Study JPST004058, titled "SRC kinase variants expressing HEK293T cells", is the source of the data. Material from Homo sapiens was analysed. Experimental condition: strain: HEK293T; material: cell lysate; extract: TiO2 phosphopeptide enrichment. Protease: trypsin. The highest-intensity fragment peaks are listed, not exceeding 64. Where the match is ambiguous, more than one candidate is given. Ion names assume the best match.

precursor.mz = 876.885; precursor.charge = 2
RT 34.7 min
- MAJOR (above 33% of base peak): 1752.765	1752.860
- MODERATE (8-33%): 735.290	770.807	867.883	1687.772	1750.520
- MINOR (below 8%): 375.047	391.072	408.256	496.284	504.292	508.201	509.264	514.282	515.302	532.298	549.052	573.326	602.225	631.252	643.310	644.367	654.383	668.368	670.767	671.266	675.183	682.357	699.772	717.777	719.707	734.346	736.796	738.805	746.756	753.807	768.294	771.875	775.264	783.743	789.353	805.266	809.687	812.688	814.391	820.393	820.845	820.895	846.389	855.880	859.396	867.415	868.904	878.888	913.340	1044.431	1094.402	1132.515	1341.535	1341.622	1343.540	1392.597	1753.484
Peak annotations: y10++ = 670.767 | y11++ +E = 735.290 | y12++ +A = 770.807 | b5+ = 514.282 | b11+ = 1392.597 | y12-CH4SO++ = 738.805 | b6-H2O+ = 643.310 | prec-H2O++ = 867.883 | prec+ = 1752.765 | y10++ 13C = 671.266
Top candidate: IVAETM(+15.99)NNY(+79.97)LFGER
Confidence: 0.85
Lower-ranked matches: IVAET(+79.97)M(+15.99)NNYLFGER (0.05)
Mods: oxidation on M6 and phosphorylation on Y9 | Formula: C73H114N19O27PS | Theoretical neutral mass: 1751.7590 Da | Intensity explained: 30% | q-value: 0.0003 | Protein match: MKI67 FHA domain-interacting nucleolar phosphoprotein (NIFK, Q9BYG3) | Residues: 101-114 | Protein's organism: Homo sapiens | Neutral mass: 1751.755 Da